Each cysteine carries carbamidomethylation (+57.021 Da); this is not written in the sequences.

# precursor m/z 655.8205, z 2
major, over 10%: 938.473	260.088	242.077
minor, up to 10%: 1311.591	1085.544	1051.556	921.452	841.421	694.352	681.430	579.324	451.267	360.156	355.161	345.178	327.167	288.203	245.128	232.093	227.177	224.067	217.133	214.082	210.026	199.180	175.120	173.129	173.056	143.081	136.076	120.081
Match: DGSLPFDQYLR
Confidence: high, 99%
Close rivals: n/a
Elemental formula: C59H87N15O19; Calculated mass: 1309.6303 Da; Precursor mass error: -2.9 ppm; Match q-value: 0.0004; Protein match: Protein ELC-like (ELCL, Q9FFY6); Taxon: Arabidopsis thaliana; Stretches of unproven order: D1-G2
Assigned peaks: 120.081 [F immonium], 136.076 [Y immonium], 173.056 [b2], 175.120 [y1], 217.133 [internal PF-CO], 232.093 [a3], 242.077 [b3-H2O], 245.128 [internal PF], 260.088 [b3], 288.203 [y2], 355.161 [b4-H2O], 360.156 [internal PFD], 451.267 [y3], 579.324 [y4], 694.352 [y5], 841.421 [y6], 921.452 [y7-NH3], 938.473 [y7], 1051.556 [y8]

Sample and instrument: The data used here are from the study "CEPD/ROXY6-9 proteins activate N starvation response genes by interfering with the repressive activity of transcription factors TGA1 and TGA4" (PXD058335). Sample from Arabidopsis thaliana. Conditions of this sample: strain: Col-0; material: root; treatment: biotin 150 µM, 1 h; extract: streptavidin pull-down of biotinylated proteins. Digestion enzyme: trypsin. What were the spectra measured on? Q Exactive HF. The software merged each recognised isotope cluster into one peak at charge 1.